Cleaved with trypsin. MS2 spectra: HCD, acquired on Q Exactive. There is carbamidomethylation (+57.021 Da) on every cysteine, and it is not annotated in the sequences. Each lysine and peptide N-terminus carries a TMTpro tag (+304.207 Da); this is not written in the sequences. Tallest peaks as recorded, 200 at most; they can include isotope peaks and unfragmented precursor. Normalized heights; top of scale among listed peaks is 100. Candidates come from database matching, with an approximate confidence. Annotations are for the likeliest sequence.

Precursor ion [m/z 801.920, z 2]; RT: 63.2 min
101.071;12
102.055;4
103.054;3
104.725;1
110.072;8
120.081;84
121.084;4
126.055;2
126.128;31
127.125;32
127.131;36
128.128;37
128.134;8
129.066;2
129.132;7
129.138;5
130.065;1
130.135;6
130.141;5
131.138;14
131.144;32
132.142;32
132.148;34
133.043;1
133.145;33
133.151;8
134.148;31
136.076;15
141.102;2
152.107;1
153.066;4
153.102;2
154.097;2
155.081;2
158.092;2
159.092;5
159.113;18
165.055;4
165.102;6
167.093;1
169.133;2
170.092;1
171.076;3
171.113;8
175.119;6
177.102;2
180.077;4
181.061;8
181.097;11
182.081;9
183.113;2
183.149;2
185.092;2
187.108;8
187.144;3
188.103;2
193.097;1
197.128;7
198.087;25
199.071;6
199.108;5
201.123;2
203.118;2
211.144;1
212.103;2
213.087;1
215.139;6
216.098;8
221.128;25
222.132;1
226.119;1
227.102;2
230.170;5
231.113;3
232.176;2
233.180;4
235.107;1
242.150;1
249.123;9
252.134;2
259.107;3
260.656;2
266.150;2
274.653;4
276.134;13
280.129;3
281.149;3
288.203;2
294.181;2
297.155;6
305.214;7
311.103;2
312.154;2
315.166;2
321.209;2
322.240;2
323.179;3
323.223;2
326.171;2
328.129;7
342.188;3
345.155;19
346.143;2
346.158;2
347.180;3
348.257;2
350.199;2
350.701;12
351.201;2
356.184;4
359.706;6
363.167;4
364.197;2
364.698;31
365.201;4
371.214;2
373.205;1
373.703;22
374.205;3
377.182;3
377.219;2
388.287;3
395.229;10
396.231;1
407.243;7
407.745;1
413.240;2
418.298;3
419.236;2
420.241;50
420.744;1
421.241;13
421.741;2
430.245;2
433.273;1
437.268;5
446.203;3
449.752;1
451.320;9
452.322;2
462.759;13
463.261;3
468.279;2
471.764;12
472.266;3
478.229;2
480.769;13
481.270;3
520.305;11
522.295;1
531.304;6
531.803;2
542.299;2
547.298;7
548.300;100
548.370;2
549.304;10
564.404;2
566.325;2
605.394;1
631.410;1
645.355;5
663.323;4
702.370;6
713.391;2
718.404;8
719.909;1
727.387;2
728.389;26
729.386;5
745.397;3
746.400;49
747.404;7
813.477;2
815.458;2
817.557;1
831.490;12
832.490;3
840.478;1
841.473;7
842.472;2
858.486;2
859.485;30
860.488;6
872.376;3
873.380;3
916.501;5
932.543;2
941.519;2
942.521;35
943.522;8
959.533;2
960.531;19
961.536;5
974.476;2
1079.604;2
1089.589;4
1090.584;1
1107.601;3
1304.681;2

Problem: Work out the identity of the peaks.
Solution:
y1 182.081
y2 281.149
b1 420.241
b2 548.300
b3 645.355
b4 746.400
b5 859.485
b6 960.531
b7 1107.601
y4-18 478.229
b4-18 728.389
b5-18 841.473
b6-18 942.521
b7-18 1089.589
b9-18 1304.681
a2 520.305
a4 718.404
a5 831.490
a6 932.543
a7 1079.604
internal SV-28 159.113
internal PT-28 171.113
internal PT-18 181.097
internal SV 187.108
internal TL-28 187.144
internal QS-28 188.103
internal TL-18 197.128
internal QS-18 198.087
internal PT 199.108
internal TL 215.139
internal QS 216.098
internal TF-28 221.128
internal QP 226.119
internal TF-18 231.113
internal TF 249.123
internal FQ 276.134
internal QSV-18 297.155
internal QSV 315.166
internal FQS-18 345.155
internal FQS 363.167
internal TFQ 377.182
internal PTLT 413.240
Imm-Q 101.071
Imm-F 120.081
Imm-Y 136.076
tag ion 305.214
tag reporter 126.128
tag reporter 127.125
tag reporter 127.131
tag reporter 128.128
tag reporter 128.134
tag reporter 129.132
tag reporter 129.138
tag reporter 130.135
tag reporter 130.141
tag reporter 131.138
tag reporter 131.144
tag reporter 132.142
tag reporter 132.148
tag reporter 133.145
tag reporter 133.151
tag reporter 134.148
Imm-F M+1 121.084
internal TF-28 M+1 222.132
internal FQS-18 M+1 346.158
b1 M+1 421.241
b2 M+1 549.304
b4-18 M+1 729.386
b4 M+1 747.404
a5 M+1 832.490
b5-18 M+1 842.472
b5 M+1 860.488
b6-18 M+1 943.522
b6 M+1 961.536
b7-18 M+1 1090.584

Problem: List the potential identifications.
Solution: DQPTLTFQSVY (0.99)